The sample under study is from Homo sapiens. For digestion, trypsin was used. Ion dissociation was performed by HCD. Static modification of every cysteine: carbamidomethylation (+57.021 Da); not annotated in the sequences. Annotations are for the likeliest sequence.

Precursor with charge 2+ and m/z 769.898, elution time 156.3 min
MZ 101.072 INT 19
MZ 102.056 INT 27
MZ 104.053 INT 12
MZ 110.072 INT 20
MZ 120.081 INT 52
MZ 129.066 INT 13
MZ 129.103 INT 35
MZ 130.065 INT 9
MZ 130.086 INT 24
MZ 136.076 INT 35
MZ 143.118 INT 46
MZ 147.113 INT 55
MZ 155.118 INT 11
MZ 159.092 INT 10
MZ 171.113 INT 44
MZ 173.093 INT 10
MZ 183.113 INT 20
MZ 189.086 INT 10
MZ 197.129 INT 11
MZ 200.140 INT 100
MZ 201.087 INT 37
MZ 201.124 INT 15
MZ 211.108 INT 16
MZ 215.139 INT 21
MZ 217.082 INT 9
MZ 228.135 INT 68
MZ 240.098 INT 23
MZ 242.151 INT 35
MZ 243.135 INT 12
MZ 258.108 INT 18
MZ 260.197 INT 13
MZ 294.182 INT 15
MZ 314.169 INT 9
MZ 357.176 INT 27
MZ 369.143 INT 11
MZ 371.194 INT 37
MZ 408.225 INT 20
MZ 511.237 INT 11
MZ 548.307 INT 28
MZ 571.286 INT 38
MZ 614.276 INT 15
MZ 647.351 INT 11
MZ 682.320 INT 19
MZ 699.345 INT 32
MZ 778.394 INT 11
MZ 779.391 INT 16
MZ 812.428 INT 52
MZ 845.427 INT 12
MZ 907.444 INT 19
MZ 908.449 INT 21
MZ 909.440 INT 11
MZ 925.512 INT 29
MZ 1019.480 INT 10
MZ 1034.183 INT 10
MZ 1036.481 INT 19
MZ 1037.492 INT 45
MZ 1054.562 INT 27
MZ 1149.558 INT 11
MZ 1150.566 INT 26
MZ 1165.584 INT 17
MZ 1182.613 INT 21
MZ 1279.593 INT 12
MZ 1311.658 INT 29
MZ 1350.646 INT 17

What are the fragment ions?
101.072 -> Q immonium, 102.056 -> E immonium, 120.081 -> F immonium, 129.103 -> y1-H2O, 130.086 -> y1-NH3, 136.076 -> Y immonium, 147.113 -> y1, 200.140 -> a2, 211.108 -> b2-NH3, 215.139 -> int(LE-CO), 228.135 -> b2, 240.098 -> int(EQ-H2O), 242.151 -> int(IQ), 243.135 -> int(LE), 258.108 -> int(EQ), 294.182 -> y2, 357.176 -> b3, 371.194 -> int(LEQ), 408.225 -> y3, 571.286 -> y4, 614.276 -> b5, 682.320 -> y5-NH3, 699.345 -> y5, 812.428 -> y6, 925.512 -> y7, 1054.562 -> y8, 1165.584 -> y9-NH3, 1182.613 -> y9, 1311.658 -> y10

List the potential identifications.
NLEQEIIQYNFK (confidence 99%)

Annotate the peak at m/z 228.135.
What appears at m/z 228.135 is b2, namely the first 2 residues (NL), charge 1+.

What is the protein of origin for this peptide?
StAR-related lipid transfer protein 3 (STARD3, Q14849), residues 81 to 92.